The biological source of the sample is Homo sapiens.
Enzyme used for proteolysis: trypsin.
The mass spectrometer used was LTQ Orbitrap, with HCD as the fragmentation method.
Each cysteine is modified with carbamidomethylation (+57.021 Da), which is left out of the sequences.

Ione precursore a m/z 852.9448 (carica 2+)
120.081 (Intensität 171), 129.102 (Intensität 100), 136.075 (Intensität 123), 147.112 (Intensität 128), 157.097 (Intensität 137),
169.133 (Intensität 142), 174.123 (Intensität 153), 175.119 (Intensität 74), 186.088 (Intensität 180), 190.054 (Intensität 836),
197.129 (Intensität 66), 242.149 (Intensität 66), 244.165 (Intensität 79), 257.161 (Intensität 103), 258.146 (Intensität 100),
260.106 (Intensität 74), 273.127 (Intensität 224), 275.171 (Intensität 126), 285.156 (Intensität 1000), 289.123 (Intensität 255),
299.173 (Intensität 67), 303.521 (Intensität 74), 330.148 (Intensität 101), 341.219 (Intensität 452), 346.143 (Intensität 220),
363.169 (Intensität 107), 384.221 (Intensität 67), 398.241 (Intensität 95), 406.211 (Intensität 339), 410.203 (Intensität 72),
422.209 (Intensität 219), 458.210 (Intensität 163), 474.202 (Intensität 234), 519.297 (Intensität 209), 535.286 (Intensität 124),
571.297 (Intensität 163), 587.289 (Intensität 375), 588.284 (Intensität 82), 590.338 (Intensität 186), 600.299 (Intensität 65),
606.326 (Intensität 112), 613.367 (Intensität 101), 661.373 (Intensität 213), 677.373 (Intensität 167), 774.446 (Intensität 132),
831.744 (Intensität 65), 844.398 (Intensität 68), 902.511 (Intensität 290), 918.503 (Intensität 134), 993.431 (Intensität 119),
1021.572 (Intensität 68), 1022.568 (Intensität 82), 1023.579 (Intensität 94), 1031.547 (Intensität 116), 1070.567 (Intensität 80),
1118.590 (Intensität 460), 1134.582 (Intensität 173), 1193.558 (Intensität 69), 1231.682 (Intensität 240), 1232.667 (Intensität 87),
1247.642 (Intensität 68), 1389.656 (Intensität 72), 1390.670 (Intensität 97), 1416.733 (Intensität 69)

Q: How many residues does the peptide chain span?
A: The peptide is 16 residues long.

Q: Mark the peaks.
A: 129.102 is y1-H2O, 147.112 is y1, 157.097 is VG internal, 186.088 is GQ internal, 190.054 is b1, 242.149 is QL internal, 257.161 is y2-H2O, 258.146 is y2-NH3, 260.106 is MQ internal, 275.171 is y2, 285.156 is VGQ internal, 289.123 is b2, 299.173 is GQL internal, 346.143 is b3, 398.241 is VGQL internal, 406.211 is y3, 410.203 is b4-CH4SO, 474.202 is b4, 519.297 is y4, 587.289 is b5, 590.338 is y5, 661.373 is y6, 774.446 is y7, 902.511 is y9, 1031.547 is y10, 1118.590 is y11, 1231.682 is y12, 1416.733 is y14

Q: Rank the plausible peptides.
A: (ac)-M(ox)VGQLSEGAIAAIMQK
Confidence: 0.90
Other candidates: none